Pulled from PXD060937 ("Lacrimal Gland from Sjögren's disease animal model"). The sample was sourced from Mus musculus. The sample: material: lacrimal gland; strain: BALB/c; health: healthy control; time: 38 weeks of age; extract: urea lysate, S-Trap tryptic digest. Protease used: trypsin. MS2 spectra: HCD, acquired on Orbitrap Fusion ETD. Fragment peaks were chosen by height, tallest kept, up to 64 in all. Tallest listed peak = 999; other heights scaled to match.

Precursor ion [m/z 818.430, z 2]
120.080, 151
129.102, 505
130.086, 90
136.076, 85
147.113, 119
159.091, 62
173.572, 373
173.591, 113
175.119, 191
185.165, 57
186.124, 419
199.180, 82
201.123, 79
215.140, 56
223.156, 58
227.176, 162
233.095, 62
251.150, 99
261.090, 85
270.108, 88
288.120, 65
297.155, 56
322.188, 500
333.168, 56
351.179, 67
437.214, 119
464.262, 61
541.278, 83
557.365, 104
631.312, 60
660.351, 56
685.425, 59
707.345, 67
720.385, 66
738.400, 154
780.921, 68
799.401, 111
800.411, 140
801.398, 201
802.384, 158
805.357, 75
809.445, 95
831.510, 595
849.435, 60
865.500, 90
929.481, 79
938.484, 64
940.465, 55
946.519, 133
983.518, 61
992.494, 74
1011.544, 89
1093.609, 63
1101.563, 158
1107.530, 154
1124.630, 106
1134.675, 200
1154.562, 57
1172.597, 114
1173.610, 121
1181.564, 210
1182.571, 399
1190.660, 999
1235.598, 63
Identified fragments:
y1 +R 175.12
y7 831.51
y9 +FD 1093.61
y10 +P 1190.66
b2 +ME 261.09
b7 805.36
b11 2+ 631.31
a2 233.10
imm F 120.08
Putative peptide: MEGKPFDPVFILSR (99%)
Matched intensity: 25%
Cleavages seen: 6 of 13
Protein's organism: Mus musculus
Neutral mass: 1634.845 Da
Stretches of unproven order: M1-E2, G3-K4, F6-D7, P8-I11, L12-S13